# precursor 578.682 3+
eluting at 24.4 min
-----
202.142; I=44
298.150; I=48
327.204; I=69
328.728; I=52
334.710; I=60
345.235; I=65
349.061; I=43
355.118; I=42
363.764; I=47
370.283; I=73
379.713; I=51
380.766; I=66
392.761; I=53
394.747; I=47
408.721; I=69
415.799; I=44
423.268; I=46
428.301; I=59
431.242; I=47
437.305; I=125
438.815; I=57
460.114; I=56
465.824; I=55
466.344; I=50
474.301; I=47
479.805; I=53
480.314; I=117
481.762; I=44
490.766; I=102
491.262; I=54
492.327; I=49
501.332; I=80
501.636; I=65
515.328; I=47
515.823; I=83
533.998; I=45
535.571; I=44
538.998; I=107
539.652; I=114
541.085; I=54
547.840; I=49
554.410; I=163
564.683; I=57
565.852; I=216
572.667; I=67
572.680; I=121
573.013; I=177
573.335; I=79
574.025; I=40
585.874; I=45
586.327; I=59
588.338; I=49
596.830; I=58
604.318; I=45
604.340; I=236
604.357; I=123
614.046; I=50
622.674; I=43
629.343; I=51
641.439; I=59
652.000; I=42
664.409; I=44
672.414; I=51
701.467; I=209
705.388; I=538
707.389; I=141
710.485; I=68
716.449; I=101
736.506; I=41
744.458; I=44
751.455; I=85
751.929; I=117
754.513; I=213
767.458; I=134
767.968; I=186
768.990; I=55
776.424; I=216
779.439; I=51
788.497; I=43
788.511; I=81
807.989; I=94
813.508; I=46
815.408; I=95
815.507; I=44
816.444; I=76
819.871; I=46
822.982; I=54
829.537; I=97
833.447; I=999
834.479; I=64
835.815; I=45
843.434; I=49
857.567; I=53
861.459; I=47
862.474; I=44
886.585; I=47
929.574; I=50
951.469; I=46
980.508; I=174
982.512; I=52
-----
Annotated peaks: 604.340 -> y6 | 705.388 -> y7 | 776.424 -> y8 | 833.447 -> y9 | 980.508 -> y10 | 490.766 -> y10++ | 767.458 -> y15++ | 641.439 -> b6 | 754.513 -> b7 | 479.805 -> b9++ | 515.328 -> b10++ | 565.852 -> b11++ | 672.414 -> b13++ | 751.455 -> b15++ | 807.989 -> b16++ | 586.327 -> y6-H2O | 379.713 -> y8-H2O++ | 408.721 -> y9-NH3++ | 481.762 -> y10-H2O++ | 736.506 -> b7-H2O | 572.680 -> prec-H2O+++ | 573.013 -> prec-NH3+++ | 370.283 -> KKI internal
Candidate: TVKKIAIFGATGRTGLT - near certain, 99%
Chemical formula: C78H136N22O22 | Calculated monoisotopic mass: 1733.0200 Da | Explained intensity: 43% | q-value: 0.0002 | Protein: Flavin reductase (NADPH) (Blvrb, Q923D2)

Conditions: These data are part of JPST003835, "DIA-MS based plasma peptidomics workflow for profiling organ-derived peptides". Sampled organism(s): Mus musculus. Recorded for this sample: material: liver; extract: endogenous peptide extract. These are peptides measured without any protease digest. MS instrument: timsTOF HT.